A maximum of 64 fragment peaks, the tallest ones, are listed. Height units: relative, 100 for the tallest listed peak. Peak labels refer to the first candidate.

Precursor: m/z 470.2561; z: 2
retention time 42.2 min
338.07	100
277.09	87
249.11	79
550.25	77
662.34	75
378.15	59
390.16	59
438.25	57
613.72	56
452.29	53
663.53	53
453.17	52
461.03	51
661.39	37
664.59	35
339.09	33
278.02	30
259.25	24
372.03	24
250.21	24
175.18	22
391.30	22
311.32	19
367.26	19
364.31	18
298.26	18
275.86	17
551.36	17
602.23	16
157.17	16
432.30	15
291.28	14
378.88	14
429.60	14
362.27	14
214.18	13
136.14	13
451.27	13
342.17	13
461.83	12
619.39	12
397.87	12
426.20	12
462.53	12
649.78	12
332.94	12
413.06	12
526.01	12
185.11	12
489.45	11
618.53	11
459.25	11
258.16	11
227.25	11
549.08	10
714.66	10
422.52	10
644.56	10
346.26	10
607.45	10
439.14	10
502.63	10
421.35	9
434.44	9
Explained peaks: b5 at 550.25, y6^2+ at 378.15, y3 at 390.16, precursor-H2O^2+ at 461.03, y3 iso1 at 391.30, b5 iso1 at 551.36, a2 at 157.17, b4 at 451.27, b2 at 185.11, y4 at 489.45, b6 at 607.45
Peptide call: LAHEVGWK, toss-up
Precursor neutral mass: 938.498 Da

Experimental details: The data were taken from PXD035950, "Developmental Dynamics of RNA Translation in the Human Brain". This sample is of Homo sapiens origin. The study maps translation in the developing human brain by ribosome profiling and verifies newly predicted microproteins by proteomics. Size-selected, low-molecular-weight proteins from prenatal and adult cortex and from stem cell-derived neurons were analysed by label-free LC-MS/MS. Recorded for this sample: material: cerebral cortex; time: prenatal. Proteins were cut into peptides with trypsin. MS/MS on LTQ Orbitrap Velos, fragmentation by CID. MS2 resolution: low (0.5 m/z tolerance).